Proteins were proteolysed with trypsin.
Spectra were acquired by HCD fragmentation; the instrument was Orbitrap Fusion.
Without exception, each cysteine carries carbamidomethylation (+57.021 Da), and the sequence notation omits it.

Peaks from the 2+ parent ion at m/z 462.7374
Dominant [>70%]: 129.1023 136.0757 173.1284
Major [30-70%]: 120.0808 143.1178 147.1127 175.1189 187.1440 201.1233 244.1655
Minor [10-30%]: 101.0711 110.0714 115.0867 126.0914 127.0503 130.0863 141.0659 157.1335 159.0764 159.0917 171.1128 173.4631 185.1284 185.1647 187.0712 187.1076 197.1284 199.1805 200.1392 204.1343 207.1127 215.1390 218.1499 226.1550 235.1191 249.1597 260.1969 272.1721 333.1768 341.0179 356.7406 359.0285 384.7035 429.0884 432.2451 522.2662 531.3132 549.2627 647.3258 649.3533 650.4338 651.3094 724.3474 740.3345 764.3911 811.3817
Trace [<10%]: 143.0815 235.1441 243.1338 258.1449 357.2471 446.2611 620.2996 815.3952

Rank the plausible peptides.
* LSYDDAIK [98%]

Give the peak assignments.
y1 147.1127
y2 260.1969
y4 446.2611
y6 724.3474
y7 811.3817
b2 201.1233
y1-H2O 129.1023
y1-NH3 130.0863
a2 173.1284
Imm-Y 136.0757

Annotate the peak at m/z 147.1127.
Ion y1 is the peak at m/z 147.1127: the last residue (K), charge 1+.

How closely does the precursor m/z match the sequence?
The error is +0.3 ppm relative to the theoretical m/z of 462.7373.

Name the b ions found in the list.
b2.